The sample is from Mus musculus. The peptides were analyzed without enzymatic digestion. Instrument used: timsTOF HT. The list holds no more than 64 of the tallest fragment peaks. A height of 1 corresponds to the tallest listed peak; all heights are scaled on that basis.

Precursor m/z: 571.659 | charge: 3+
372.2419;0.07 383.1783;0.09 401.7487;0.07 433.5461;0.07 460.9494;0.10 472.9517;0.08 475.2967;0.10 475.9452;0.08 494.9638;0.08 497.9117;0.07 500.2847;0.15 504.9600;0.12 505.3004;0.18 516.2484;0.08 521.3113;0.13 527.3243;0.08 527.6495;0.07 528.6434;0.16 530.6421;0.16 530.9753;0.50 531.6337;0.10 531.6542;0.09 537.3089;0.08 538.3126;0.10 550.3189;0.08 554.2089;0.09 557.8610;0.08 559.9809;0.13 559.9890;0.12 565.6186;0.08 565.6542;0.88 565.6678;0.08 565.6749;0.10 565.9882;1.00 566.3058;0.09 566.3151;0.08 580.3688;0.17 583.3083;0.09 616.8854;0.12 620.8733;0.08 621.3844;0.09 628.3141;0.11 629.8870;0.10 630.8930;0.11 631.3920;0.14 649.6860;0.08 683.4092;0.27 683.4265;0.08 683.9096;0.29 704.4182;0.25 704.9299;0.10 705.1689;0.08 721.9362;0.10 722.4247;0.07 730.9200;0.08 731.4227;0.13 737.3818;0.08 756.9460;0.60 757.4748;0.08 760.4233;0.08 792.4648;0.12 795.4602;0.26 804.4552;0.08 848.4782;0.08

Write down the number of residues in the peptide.
The peptide has 15 residues.

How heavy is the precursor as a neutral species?
Subtract 1.00728 from the m/z and multiply the result by 3: 1711.955 Da.

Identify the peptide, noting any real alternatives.
EAFGKVKEKLKTTFS [99%]

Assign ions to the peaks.
b9-18^2 at 500.2847, b5-17 at 516.2484, y14^3 at 528.6434, prec-18^3 at 565.6542, prec-17^3 at 565.9882, y5 at 583.3083, b11-18^2 at 620.8733, b11^2 at 629.8870, y12^2 at 683.4092, y12^2 isotope at 683.9096, b13-18^2 at 721.9362, b13-17^2 at 722.4247, b13^2 at 730.9200, b13^2 isotope at 731.4227, y13^2 at 756.9460, b7 at 760.4233, y14^2 at 792.4648, b14-18^2 at 795.4602, b14^2 at 804.4552